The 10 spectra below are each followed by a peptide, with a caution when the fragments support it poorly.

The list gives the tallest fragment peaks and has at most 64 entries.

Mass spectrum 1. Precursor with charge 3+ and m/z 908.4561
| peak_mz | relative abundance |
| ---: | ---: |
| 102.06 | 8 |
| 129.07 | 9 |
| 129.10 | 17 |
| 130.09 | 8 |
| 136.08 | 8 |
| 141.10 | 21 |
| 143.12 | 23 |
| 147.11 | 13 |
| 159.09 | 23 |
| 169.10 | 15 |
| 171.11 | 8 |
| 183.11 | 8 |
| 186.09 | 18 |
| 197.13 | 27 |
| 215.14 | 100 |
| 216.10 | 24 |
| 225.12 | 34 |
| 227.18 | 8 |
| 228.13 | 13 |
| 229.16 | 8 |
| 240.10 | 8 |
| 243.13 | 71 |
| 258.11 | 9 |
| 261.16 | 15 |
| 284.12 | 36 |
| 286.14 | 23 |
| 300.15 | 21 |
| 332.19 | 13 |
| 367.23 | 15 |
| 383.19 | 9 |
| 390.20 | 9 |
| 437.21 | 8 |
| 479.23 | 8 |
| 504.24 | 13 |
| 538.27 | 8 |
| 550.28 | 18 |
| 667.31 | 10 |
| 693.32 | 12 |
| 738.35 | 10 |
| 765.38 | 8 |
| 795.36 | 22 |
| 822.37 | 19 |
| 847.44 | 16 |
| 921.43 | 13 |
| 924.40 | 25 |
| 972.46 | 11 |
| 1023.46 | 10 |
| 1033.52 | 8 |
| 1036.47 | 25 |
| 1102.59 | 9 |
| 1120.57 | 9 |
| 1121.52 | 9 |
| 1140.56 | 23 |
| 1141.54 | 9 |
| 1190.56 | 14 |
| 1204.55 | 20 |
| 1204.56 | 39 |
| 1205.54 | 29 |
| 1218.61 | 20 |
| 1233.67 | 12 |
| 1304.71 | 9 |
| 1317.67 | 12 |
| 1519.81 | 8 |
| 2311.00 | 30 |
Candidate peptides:
1) ELLNTLADHLLANTPADVEE(me)AM(ox)GQK (85%)
Cleavages seen: 12 of 24
From protein: Elongation factor Ts (tsf, P80700)
Protein's organism: Bacillus subtilis
Fragment assignments: 102.06 (a1); 129.10 (y1-H2O); 130.09 (y1-NH3); 147.11 (y1); 215.14 (a2); 225.12 (b2-H2O); 243.13 (b2); 284.12 (internal-PAD); 286.14 (internal-ADV); 300.15 (internal-LAD); 332.19 (y3); 383.19 (internal-PADV); 437.21 (internal-LADH); 479.23 (y4); 550.28 (y5); 693.32 (y6); 822.37 (y7); 921.43 (y8); 972.46 (y9-CH4SO); 1036.47 (y9); 1102.59 (b10-H2O); 1140.56 (y11-CH4SO); 1204.56 (y11); 1233.67 (b11); 1304.71 (b12); 1519.81 (b14)

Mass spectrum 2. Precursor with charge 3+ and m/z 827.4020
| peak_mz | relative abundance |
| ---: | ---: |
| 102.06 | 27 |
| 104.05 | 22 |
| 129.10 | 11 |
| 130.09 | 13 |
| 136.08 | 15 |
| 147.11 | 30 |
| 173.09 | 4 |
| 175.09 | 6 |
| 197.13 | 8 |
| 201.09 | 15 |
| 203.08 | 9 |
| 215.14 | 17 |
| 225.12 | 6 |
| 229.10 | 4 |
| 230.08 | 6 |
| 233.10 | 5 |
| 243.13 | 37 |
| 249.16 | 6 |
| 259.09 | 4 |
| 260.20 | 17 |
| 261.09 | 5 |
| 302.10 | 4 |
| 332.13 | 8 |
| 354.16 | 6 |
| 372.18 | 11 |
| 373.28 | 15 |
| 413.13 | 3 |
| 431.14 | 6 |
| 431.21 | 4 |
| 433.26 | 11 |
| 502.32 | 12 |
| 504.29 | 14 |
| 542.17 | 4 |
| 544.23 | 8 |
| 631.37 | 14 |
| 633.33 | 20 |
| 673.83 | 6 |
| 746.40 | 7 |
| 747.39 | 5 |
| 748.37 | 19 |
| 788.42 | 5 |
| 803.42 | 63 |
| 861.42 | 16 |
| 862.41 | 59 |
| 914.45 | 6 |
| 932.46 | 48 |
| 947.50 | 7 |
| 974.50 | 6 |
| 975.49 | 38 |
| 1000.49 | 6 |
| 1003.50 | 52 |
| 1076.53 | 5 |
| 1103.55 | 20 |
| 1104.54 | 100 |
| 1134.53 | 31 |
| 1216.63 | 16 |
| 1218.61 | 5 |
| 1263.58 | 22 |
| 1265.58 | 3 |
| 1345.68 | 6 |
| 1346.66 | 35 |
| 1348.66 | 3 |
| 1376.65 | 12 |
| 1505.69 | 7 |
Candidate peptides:
1) RYLAEN(deam)NIEIEMAEGDEELLK (70%)
2) RYLAENN(deam)IEIEMAEGDEELLK (25%)
Localization is not certain.
From protein: Aryl-phospho-beta-D-glucosidase BglH (bglH, P40740)
Protein's organism: Bacillus subtilis
Fragment assignments under the best match: 102.06 (Imm-E); 104.05 (Imm-M); 129.10 (y1-H2O); 130.09 (y1-NH3); 136.08 (Imm-Y); 147.11 (y1); 173.09 (internal-AE-CO); 175.09 (internal-MA-CO); 201.09 (internal-AE); 203.08 (internal-MA); 215.14 (internal-IE-CO); 225.12 (internal-IE-H2O); 230.08 (internal-N(deam)N); 233.10 (internal-EM-CO); 243.13 (internal-IE); 259.09 (internal-EE); 260.20 (y2); 261.09 (internal-EM); 302.10 (internal-EGD); 332.13 (internal-EMA); 354.16 (internal-EIE-H2O); 372.18 (internal-EIE); 373.28 (y3); 431.14 (internal-EGDE); 433.26 (b3); 502.32 (y4); 504.29 (b4); 631.37 (y5); 633.33 (b5); 673.83 (b11^2); 746.40 (y6); 748.37 (b6); 803.42 (y7); 862.41 (b7); 914.45 (y8-H2O); 932.46 (y8); 975.49 (b8); 1003.50 (y9); 1076.53 (a9); 1104.54 (b9); 1134.53 (y10); 1263.58 (y11); 1346.66 (b11); 1505.69 (y13)

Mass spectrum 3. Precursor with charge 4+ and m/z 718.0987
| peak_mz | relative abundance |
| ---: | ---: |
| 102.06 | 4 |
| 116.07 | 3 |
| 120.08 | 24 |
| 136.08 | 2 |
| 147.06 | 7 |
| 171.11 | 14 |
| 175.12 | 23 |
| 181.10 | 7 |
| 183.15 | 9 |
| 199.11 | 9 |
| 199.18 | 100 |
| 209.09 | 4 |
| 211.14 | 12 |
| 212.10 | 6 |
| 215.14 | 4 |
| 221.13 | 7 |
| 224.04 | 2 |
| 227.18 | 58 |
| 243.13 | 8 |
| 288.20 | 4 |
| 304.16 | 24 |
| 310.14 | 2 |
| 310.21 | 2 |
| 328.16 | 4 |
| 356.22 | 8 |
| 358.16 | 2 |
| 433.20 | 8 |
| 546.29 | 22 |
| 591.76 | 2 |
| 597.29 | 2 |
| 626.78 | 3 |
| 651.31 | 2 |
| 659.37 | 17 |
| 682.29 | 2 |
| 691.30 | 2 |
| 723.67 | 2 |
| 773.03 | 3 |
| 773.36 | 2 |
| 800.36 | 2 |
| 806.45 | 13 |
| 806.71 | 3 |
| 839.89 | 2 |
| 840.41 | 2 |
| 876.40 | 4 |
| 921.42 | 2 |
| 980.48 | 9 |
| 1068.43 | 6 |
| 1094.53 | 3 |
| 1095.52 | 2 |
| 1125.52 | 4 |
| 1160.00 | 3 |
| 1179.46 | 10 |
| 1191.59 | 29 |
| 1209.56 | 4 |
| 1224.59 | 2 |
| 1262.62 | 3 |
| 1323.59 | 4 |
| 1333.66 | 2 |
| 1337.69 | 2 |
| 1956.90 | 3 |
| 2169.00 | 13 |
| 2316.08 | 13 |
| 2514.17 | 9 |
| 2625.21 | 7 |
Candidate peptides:
1) LLEPTFGGVNLEDIAAPNC(pam)FIIEER with a calcium ion in place of two protons (+37.947 Da) (unlocalised) (40%)
Fragment assignments: 102.06 (Imm-E); 120.08 (Imm-F); 171.11 (internal-PT-CO); 175.12 (y1); 181.10 (internal-PT-H2O); 199.11 (internal-PT); 199.18 (a2); 212.10 (internal-PN); 215.14 (internal-LE-CO); 227.18 (b2); 243.13 (internal-LE); 304.16 (y2); 328.16 (internal-GGVN); 356.22 (b3); 433.20 (y3); 546.29 (y4); 659.37 (y5); 800.36 (y13^2); 806.45 (y6); 921.42 (y15^2); 980.48 (y7); 1094.53 (y8); 1191.59 (y9); 1262.62 (y10); 1333.66 (y11); 2169.00 (y19); 2316.08 (y20); 2514.17 (y22); 2625.21 (y23-H2O)

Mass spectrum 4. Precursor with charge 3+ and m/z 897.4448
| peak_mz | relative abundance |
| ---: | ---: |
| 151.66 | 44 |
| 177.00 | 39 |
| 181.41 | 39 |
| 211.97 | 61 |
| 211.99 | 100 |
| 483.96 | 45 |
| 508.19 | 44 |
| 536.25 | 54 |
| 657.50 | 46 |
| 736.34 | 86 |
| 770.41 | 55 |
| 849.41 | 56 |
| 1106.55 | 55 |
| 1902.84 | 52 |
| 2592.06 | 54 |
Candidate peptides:
1) ESIAQVAAISAADEEVGSLIAEAM(ox)E(me)R (35%)
Fragment assignments: 536.25 (y4); 736.34 (y6); 770.41 (b8); 849.41 (y7); 1106.55 (y10)

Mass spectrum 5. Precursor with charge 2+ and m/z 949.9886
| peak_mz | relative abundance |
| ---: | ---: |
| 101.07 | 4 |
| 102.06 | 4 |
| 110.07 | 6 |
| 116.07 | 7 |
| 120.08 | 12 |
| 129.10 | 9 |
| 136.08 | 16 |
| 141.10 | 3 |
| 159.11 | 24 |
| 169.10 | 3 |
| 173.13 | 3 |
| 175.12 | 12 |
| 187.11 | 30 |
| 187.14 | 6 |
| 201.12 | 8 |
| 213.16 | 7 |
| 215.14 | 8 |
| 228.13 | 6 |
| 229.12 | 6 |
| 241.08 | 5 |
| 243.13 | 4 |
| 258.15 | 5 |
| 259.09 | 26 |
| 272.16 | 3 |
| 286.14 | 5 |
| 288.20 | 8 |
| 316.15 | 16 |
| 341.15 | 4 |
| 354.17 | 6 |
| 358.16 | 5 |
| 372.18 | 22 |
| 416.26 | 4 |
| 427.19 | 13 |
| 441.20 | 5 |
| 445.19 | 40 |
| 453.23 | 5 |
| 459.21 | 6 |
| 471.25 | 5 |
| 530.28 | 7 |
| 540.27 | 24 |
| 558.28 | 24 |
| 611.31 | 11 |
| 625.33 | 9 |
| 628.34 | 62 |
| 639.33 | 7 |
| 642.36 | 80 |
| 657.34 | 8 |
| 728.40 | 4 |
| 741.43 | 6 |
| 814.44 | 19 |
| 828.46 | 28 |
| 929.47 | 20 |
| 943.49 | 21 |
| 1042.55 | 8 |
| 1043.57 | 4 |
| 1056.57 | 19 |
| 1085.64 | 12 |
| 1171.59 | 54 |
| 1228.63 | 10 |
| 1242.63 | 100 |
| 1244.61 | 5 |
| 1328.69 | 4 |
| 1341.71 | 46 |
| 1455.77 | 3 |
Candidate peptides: not identified

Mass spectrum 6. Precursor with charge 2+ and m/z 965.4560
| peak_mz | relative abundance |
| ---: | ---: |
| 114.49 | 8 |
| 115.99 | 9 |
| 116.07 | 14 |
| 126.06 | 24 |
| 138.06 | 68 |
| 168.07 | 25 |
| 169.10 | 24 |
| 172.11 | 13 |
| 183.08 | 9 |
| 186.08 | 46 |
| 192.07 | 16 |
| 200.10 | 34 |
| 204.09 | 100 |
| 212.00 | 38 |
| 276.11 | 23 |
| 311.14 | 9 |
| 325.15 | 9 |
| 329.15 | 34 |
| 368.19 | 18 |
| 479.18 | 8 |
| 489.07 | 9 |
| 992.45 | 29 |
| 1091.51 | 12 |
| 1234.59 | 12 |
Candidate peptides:
1) QAEPAAQE(me)VSEEAQSE(me)AK (15%)
2) QAEPAAQE(me)VSEE(me)AQSEAK (15%)
3) QAEPAAQE(me)VSE(me)EAQSEAK (15%)
Localization is not certain.
Fragment assignments under the best match: 172.11 (a2); 183.08 (b2-NH3); 200.10 (b2); 311.14 (b3-H2O); 329.15 (b3); 368.19 (internal-PAAQ); 992.45 (y9); 1091.51 (y10); 1234.59 (y11)

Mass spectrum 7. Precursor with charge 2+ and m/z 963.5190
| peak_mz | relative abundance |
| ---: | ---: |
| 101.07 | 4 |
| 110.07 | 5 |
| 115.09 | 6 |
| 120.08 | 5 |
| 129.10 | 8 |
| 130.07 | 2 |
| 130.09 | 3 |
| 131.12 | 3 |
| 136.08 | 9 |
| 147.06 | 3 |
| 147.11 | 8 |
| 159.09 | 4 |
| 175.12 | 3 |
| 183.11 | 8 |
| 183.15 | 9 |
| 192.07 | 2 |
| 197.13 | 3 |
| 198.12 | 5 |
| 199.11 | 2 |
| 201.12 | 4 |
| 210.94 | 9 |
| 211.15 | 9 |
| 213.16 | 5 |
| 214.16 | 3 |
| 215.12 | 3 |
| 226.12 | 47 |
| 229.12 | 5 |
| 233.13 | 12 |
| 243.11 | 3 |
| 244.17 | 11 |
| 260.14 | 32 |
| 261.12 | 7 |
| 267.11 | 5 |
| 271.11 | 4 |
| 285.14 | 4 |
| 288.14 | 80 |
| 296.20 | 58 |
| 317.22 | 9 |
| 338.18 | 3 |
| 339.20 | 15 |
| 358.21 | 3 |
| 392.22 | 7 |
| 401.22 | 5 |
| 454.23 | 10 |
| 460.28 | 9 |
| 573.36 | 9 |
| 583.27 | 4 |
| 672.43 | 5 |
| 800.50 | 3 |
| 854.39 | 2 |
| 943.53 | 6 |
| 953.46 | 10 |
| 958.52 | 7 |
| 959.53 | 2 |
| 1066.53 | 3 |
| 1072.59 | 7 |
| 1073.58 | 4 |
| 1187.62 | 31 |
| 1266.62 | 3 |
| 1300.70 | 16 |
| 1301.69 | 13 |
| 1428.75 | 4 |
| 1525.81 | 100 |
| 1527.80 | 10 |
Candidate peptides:
1) LC[+71.0371]IPQIDEE[+14.0157]QVLE[+14.0157]GLK (35%)
Fragment assignments: 101.07 (Imm-Q); 129.10 (y1-H2O); 130.09 (y1-NH3); 147.11 (y1); 183.15 (internal-IP-CO); 198.12 (internal-PQ-CO); 201.12 (internal-ID-CO); 211.15 (internal-IP); 213.16 (internal-VL); 226.12 (internal-PQ); 229.12 (internal-ID); 260.14 (a2); 288.14 (b2); 317.22 (y3); 339.20 (internal-IPQ); 401.22 (b3); 454.23 (internal-PQID); 460.28 (y4); 573.36 (y5); 583.27 (internal-PQIDE); 672.43 (y6); 800.50 (y7); 943.53 (y8); 1072.59 (y9); 1187.62 (y10); 1300.70 (y11); 1428.75 (y12); 1525.81 (y13)

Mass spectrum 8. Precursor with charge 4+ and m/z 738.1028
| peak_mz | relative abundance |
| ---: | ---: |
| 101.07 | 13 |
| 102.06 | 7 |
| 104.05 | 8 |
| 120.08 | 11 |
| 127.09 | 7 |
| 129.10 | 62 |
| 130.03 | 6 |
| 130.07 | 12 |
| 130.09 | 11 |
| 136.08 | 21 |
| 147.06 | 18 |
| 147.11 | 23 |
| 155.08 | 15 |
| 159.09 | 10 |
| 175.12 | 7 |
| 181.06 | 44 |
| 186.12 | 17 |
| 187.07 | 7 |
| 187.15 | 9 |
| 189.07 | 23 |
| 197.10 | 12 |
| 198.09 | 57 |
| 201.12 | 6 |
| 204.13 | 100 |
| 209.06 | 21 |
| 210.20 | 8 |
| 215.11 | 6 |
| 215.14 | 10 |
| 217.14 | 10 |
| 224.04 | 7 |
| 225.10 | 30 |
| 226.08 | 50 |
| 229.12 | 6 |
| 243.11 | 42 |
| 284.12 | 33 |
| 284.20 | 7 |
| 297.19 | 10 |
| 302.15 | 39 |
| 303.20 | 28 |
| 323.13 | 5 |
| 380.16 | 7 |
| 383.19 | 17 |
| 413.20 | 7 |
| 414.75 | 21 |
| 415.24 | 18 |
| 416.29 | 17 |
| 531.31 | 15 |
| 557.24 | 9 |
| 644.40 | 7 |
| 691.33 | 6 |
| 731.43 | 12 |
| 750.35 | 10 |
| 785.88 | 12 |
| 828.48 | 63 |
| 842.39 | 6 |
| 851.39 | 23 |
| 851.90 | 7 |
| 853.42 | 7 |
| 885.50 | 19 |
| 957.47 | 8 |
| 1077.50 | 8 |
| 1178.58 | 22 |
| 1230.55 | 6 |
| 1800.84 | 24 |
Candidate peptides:
1) QNPGEVC(pam)PAKWEEGGETLTPSLDLVGK with an aluminium ion in place of three protons (+23.958 Da) (unlocalised) (40%)
Fragment assignments: 101.07 (a1); 102.06 (Imm-E); 129.10 (y1-H2O); 130.09 (y1-NH3); 147.11 (y1); 159.09 (Imm-W); 186.12 (y2-H2O); 204.13 (y2); 215.11 (a2); 225.10 (b2-H2O); 226.08 (b2-NH3); 243.11 (b2); 297.19 (internal-PAK); 303.20 (y3); 323.13 (b3-NH3); 380.16 (b4-NH3); 413.20 (internal-PSLD); 414.75 (y8^2); 416.29 (y4); 531.31 (y5); 644.40 (y6); 731.43 (y7); 828.48 (y8)

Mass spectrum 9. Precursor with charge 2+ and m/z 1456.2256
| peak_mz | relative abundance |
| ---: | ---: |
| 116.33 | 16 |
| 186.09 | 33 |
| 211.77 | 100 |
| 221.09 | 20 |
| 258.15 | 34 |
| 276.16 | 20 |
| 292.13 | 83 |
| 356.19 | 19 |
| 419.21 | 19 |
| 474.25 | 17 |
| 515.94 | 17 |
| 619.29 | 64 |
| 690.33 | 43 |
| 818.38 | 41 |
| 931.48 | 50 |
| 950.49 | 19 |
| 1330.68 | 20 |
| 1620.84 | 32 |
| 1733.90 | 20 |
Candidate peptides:
1) GYAVGQFNLNNLEFTQAILQAAEE(me)EK (35%)
Fragment assignments: 186.09 (internal-GQ); 221.09 (b2); 258.15 (y2-H2O); 276.16 (y2); 292.13 (b3); 356.19 (internal-AVGQ); 419.21 (y3); 619.29 (y5); 690.33 (y6); 931.48 (y8); 950.49 (b9); 1733.90 (y15)

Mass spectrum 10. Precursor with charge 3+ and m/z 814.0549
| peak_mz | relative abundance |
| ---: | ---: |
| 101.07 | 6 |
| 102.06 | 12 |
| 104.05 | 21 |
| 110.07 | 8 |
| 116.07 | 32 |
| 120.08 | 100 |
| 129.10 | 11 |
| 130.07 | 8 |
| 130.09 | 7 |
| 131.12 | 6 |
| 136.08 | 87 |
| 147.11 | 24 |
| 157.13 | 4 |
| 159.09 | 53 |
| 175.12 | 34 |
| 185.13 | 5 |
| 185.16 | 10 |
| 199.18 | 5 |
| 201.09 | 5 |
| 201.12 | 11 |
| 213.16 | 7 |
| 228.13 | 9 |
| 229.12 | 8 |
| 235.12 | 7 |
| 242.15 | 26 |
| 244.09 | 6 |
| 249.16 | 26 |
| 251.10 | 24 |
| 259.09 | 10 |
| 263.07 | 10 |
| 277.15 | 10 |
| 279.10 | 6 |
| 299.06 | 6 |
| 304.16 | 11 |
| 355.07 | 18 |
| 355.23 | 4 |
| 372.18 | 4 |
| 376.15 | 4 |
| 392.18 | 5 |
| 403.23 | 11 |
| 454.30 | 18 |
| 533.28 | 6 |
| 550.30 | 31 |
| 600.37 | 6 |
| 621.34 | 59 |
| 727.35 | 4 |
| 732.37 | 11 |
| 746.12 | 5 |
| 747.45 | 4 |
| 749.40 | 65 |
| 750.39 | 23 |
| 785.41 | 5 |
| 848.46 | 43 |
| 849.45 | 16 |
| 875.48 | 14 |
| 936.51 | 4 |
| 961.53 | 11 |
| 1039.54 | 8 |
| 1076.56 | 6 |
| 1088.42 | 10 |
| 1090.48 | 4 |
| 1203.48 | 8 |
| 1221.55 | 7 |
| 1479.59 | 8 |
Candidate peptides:
1) IYDPHTYE(me)GME(me)DLVQAFVER (75%)
2) IYDPHTYE(me)GMED(me)LVQAFVER (5%)
Localization is not certain.
Fragment assignments under the best match: 101.07 (Imm-Q); 102.06 (Imm-E); 104.05 (Imm-M); 110.07 (Imm-H); 120.08 (Imm-F); 136.08 (Imm-Y); 175.12 (y1); 185.16 (internal-LV-CO); 201.09 (internal-E(me)G); 201.12 (internal-DL-CO); 213.16 (internal-LV); 228.13 (internal-VQ); 229.12 (internal-DL); 235.12 (internal-PH); 249.16 (a2); 251.10 (internal-YD-CO); 259.09 (internal-E(me)D); 277.15 (b2); 279.10 (internal-YD); 304.16 (y2); 372.18 (internal-E(me)DL); 392.18 (b3); 403.23 (y3); 533.28 (y4-NH3); 550.30 (y4); 621.34 (y5); 727.35 (b6); 732.37 (y6-NH3); 749.40 (y6); 848.46 (y7); 961.53 (y8); 1076.56 (y9); 1090.48 (b9); 1221.55 (b10); 1479.59 (b12)

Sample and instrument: Sample origin: Bacillus subtilis subsp. subtilis str. 168. Proteins were digested with trypsin. Acquired on Q Exactive.